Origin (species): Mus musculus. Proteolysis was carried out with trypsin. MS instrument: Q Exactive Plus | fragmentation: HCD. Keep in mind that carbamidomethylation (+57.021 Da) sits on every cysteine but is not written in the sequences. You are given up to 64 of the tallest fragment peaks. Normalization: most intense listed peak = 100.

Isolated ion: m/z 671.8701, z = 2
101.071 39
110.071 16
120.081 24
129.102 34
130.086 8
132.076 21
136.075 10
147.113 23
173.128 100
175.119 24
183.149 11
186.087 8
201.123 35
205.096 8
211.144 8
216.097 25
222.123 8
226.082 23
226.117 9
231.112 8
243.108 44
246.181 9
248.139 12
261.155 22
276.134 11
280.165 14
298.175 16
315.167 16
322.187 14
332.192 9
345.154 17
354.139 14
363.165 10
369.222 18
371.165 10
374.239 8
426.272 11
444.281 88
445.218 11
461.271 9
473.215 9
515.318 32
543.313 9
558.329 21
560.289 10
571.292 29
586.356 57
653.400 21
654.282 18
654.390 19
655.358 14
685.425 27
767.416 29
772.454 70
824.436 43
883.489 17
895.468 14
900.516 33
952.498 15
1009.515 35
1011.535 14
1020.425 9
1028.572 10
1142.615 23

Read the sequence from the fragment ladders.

Precursor m/z 671.8701 at 2+ works out to 1341.726 Da neutral mass.

The y series is read from the C-terminus and starts from water plus a proton (19.018):
y1 147.113: +128.095 = K
y2 246.181: +99.068 = V
y4 444.281: +198.100 = a gap (could be P + T, in either order)
y5 515.318: +71.037 = A
y6 586.356: +71.038 = A
y7 685.425: +99.069 = V
y8 772.454: +87.029 = S
y9 900.516: +128.062 = Q
y10 1028.572: +128.056 = Q
y11 1142.615: +114.043 = N
Remainder from the last y ion to MH+: 200.12 = a gap (could be L/I + S, or T + V, in either order)

b series, read from the N-terminus, starting from a proton (1.007):
b2 201.123: +200.116 = a gap (could be L/I + S, or T + V, in either order)
b3 315.167: +114.044 = N

Result: [200.116]NQQSVAA[198.100]VK, incomplete where a mass is shown.

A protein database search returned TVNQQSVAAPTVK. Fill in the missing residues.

200.116 = TV (calculated 200.116)
198.100 = PT (calculated 198.100)
Peptide mass: 1341.725 Da (calculated).

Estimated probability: 99%
Explained peaks:
173.128	a2
444.281	y4
772.454	y8
586.356	y6
243.108	int. NQ
101.071	imm. Q
201.123	b2
129.102	y1-18
900.516	y9
515.318	y5
685.425	y7
216.097	int. QS
1142.615	y11
147.113	y1
883.489	y9-17
298.175	int. PTV
315.167	b3
280.165	int. PTV-18
426.272	y4-18
1028.572	y10
371.165	int. NQQ
246.181	y2
130.086	y1-17
Another precursor seems to contribute: FGQGGAGPVGGQGPR/2 at m/z 671.34, with y1 175.119, b2 205.096, y6 571.292, y8 767.416, y9 824.436, y10 895.468, y11 952.498, y12 1009.515